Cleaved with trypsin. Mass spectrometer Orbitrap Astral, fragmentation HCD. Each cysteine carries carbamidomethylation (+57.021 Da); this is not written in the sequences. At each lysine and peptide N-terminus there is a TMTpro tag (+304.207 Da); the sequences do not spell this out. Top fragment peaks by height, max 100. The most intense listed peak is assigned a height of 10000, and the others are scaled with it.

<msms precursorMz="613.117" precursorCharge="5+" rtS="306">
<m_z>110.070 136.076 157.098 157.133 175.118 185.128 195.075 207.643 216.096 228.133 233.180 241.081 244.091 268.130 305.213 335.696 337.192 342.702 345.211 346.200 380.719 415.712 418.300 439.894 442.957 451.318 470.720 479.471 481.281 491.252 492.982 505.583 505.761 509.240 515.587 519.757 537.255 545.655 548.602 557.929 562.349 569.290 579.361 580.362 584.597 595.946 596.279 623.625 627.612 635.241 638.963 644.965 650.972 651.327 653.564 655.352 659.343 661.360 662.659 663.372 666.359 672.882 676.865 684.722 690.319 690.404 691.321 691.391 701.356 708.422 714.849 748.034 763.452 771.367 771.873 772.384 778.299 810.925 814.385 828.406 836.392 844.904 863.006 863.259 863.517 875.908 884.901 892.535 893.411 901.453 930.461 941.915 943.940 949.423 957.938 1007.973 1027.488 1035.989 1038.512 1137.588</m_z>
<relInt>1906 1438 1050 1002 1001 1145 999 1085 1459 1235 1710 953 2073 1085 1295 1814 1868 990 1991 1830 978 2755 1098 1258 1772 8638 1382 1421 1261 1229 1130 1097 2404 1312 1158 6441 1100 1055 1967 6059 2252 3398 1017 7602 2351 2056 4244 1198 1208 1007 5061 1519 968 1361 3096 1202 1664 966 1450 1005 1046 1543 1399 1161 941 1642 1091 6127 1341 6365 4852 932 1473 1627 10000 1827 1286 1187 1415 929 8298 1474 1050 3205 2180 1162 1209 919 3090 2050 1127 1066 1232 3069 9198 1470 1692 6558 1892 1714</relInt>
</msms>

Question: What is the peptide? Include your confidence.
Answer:
1) HIDCAHVYQNENEVGVAIQEK	99%

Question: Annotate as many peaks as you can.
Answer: 451.318 y1, 580.362 y2, 708.422 y3, 892.535 y5, 335.696 b3(2+), 415.712 b4(2+), 901.453 b5, 1038.512 b6, 519.757 b6(2+), 1137.588 b7, 569.290 b7(2+), 714.849 b9(2+), 771.873 b10(2+), 836.392 b11(2+), 557.929 b11(3+), 893.411 b12(2+), 595.946 b12(3+), 957.938 b13(2+), 638.963 b13(3+), 1035.989 b15(2+), 562.349 y2-18, 690.404 y3-18, 691.391 y3-17, 346.200 y3-17(2+), 884.901 b12-17(2+), 949.423 b13-17(2+), 1027.488 b15-17(2+), 157.098 VG internal, 157.133 AI-28 internal, 185.128 AI internal, 216.096 NE-28 internal, 228.133 GVA internal, 244.091 NE internal, 110.070 imm H, 136.076 imm Y, 305.213 whole tag, 596.279 b12(3+) M+1

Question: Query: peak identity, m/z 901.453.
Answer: m/z 901.453 is due to b5, that is, the first 5 residues (HIDCA), charge 1+.

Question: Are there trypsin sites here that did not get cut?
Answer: None.

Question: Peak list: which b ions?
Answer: b3, b4, b5, b6, b7, b9, b10, b11, b12, b13 and b15.